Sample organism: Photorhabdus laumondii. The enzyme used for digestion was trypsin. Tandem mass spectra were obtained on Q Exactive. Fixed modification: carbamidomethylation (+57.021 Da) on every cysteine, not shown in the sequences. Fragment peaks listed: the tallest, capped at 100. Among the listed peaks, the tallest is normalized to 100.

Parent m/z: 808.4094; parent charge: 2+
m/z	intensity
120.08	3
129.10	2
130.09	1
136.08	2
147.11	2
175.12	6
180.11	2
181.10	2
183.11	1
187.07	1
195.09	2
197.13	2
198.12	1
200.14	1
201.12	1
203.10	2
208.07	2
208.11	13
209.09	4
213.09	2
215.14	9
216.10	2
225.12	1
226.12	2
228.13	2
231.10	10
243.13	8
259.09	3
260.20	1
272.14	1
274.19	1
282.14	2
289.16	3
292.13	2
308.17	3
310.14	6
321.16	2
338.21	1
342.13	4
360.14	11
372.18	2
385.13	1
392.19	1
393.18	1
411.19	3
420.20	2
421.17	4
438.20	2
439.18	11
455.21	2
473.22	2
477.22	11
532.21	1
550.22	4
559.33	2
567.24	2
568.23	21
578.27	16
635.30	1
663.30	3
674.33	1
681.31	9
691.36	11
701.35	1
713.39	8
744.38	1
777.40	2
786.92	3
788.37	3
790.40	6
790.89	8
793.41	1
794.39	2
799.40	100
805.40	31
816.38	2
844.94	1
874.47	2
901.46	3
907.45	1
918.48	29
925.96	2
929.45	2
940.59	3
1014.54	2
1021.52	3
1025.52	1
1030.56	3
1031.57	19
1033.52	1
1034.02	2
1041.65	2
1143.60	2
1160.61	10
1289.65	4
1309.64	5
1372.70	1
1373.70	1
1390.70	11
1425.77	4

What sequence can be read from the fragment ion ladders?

In neutral form, the 2+ precursor at m/z 808.4094 has a mass of 1614.804 Da.

From a start of water plus a proton (19.018), the y ions read from the C-terminal end:
y1 175.12: +156.10 = R
y2 289.16: +114.04 = N
y3 420.20: +131.04 = M
y4 477.22: +57.02 = G
y5 578.27: +101.05 = T
y6 691.36: +113.09 = L/I
y7 805.40: +114.04 = N
y8 918.48: +113.08 = L/I
y9 1031.57: +113.09 = L/I
y10 1160.61: +129.04 = E
y11 1289.65: +129.04 = E
y12 1390.70: +101.05 = T
Step from the final y ion to the whole peptide (MH+): 225.11 = tentatively P + Q, order unknown

Result: {225.11}TEELLNLTGMNR, incomplete where a mass is shown. Read L as L or I.

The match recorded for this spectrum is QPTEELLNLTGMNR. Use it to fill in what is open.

QP weighs 225.111, for the gap of 225.11.
Whole peptide: calculated 1614.804 Da, measured 1614.804.

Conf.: 0.99
Fragment matches:
- 175.12: y_1
- 197.13: internal-LT-H2O
- 198.12: a_2
- 200.14: internal-LN-CO
- 203.10: internal-TE-CO
- 208.11: b_2-H2O
- 209.09: b_2-NH3
- 213.09: internal-TE-H2O
- 215.14: internal-LT
- 225.12: internal-EL-H2O
- 226.12: b_2
- 228.13: internal-LN
- 231.10: internal-TE
- 243.13: internal-EL
- 259.09: internal-EE
- 272.14: y_2-NH3
- 289.16: y_2
- 310.14: b_3-NH3
- 342.13: internal-TEE-H2O
- 360.14: internal-TEE
- 372.18: internal-EEL
- 420.20: y_3
- 438.20: b_4-H2O
- 439.18: b_4-NH3
- 473.22: internal-TEEL
- 477.22: y_4
- 567.24: b_5-H2O
- 568.23: b_5-NH3
- 578.27: y_5
- 674.33: y_6-NH3
- 681.31: b_6-NH3
- 691.36: y_6
- 744.38: y_13++
- 788.37: y_7-NH3
- 793.41: b_7-H2O
- 794.39: b_7-NH3
- 799.40: precursor-H2O++
- 805.40: y_7
- 901.46: y_8-NH3
- 907.45: b_8-H2O
- 918.48: y_8
- 1014.54: y_9-NH3
- 1021.52: b_9-NH3
- 1031.57: y_9
- 1160.61: y_10
- 1289.65: y_11
- 1309.64: b_12-H2O
- 1390.70: y_12